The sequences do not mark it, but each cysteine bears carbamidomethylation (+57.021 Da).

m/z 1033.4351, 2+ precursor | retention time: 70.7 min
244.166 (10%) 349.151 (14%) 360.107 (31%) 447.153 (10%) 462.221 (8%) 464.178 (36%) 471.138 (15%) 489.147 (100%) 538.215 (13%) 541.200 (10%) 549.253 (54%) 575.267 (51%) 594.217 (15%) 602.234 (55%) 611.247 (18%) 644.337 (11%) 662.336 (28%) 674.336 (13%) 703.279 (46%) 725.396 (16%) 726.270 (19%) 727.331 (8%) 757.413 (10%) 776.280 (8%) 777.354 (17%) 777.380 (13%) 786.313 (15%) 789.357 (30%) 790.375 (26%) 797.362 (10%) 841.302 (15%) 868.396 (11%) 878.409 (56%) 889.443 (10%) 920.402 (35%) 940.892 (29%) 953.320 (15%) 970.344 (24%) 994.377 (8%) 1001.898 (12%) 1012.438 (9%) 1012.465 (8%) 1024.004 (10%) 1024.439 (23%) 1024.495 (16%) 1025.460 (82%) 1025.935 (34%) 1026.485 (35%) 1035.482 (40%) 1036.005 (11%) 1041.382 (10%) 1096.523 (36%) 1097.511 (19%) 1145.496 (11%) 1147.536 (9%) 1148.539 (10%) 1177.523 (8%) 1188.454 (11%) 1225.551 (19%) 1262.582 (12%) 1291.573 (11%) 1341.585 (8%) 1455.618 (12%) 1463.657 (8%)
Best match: ANYDFDDEAFTDISDEAK
Certainty: 0.99
Modifications: none
Elemental formula: C89H124N20O37
Error: +5.8 ppm
Matched intensity: 35%
Backbone bonds with an ion: 13 of 17
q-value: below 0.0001
Neutral mass: 2064.856 Da
Fragment assignments: y4 462.221, y5 549.253, y6 662.336, y7 777.354, y8 878.409, y10 1096.523, y11 1225.551, y13 1455.618, y16²⁺ 940.892, b3 349.151, b4 464.178, b5 611.247, b6 726.270, b7 841.302, b8 970.344, b9 1041.382, b10 1188.454, b4-NH3 447.153, b5-NH3 594.217, b8-NH3 953.320, int(DDE) 360.107

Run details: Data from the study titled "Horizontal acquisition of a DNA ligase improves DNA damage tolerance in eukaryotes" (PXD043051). The biological material was derived from Adineta vaga. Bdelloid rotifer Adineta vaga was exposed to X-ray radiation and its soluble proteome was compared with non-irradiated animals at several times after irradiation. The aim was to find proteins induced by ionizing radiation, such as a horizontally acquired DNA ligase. Sample conditions: material: whole animal soluble protein extract. Peptides were produced with trypsin as the protease. Recorded on timsTOF Pro.